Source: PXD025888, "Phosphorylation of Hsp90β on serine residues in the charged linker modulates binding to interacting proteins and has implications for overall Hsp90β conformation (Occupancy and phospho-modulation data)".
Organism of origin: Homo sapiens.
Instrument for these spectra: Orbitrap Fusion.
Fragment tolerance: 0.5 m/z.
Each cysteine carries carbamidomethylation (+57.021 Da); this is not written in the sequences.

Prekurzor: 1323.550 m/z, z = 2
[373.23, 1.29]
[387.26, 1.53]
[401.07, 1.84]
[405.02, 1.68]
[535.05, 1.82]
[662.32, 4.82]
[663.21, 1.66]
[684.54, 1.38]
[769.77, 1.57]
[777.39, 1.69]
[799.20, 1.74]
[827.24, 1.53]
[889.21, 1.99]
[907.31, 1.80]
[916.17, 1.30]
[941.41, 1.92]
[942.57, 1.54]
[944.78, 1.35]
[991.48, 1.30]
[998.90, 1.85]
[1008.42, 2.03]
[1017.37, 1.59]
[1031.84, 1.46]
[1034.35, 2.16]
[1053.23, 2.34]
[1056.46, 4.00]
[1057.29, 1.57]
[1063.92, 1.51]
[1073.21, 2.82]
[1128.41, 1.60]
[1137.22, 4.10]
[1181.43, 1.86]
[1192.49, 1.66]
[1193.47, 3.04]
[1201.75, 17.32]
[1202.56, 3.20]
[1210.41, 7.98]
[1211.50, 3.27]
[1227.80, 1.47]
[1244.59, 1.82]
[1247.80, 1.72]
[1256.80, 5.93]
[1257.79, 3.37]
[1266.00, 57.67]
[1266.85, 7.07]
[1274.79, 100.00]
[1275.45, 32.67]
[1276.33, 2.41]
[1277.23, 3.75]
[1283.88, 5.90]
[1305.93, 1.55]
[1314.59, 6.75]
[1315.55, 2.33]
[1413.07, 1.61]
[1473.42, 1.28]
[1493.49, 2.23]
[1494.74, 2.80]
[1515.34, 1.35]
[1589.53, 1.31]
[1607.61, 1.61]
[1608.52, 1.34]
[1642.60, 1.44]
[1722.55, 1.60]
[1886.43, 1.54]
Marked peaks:
| m/z | ion |
|---|---|
| 662.32 | y5 |
| 663.21 | y5 13C |
| 941.41 | b8-H3PO4 |
| 1008.42 | b17-H3PO4++ |
| 1034.35 | y8 |
| 1056.46 | b9-H3PO4 |
| 1057.29 | b9-H3PO4 13C |
| 1201.75 | b20-H3PO4++ |
| 1210.41 | y20-H3PO4++ |
| 1274.79 | prec-H3PO4++ |
| 1275.45 | y10-NH3 |
| 1276.33 | y10-NH3 13C |
| 1314.59 | prec-H2O++ |
Rank 1: ERDKEVS(ph)DDEAEEKEDKEEEK (prob. 99%)
Molecular formula: C102H165N28O52P
Calculated monoisotopic mass: 2645.0865 Da
Matched intensity: 53%
Bond coverage: 2 of 20
Protein: Heat shock protein HSP 90-alpha (HSP90AA1, P07900)
Protein positions: 225-245
Protein's organism: Homo sapiens